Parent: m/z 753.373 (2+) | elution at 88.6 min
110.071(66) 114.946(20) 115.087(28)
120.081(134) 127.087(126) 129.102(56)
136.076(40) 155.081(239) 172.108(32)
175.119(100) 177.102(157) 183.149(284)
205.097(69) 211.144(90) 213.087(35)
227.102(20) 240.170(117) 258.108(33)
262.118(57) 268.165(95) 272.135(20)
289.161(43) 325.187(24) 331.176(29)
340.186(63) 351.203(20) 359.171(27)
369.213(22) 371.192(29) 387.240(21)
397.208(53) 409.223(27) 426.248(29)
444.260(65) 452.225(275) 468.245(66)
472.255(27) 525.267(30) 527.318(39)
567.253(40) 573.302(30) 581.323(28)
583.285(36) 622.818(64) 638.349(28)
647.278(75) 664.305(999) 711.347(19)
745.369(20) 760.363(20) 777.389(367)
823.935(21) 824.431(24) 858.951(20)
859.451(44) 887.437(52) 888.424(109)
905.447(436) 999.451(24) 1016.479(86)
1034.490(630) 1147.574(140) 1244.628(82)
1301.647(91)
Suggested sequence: GFGPIEQLPDYNR
Est. probability: 99%
Modified residues: none
Molecular formula: C68H100N18O21
Intensity explained: 88%
Cleavages seen: 11 of 12
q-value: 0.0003
Neutral mass: 1504.731 Da
Peaks accounted for: 120.081 immonium F, 127.087 int GP-CO, 136.076 immonium Y, 155.081 int GP, 175.119 y1, 177.102 a2, 183.149 int PI-CO, 205.097 b2, 211.144 int PI, 213.087 int PD, 258.108 int EQ, 262.118 b3, 268.165 int GPI, 272.135 y2-NH3, 289.161 y2, 331.176 a4, 340.186 int PIE, 359.171 b4, 371.192 int IEQ, 397.208 int GPIE, 444.260 a5, 452.225 y3, 468.245 int PIEQ, 472.255 b5, 567.253 y4, 583.285 b6-H2O, 622.818 y10++, 647.278 y5-NH3, 664.305 y5, 711.347 b7-H2O, 760.363 y6-NH3, 777.389 y6, 824.431 b8-H2O, 887.437 y7-H2O, 888.424 y7-NH3, 905.447 y7, 1016.479 y8-H2O, 1034.490 y8, 1147.574 y9, 1244.628 y10, 1301.647 y11

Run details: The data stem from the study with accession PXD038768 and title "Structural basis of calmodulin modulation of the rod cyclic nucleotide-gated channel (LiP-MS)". Sample from Bos taurus. Conditions of this sample: material: rod outer segment membranes. The protease here was trypsin. Data were collected with HCD fragmentation on Orbitrap Exploris 480.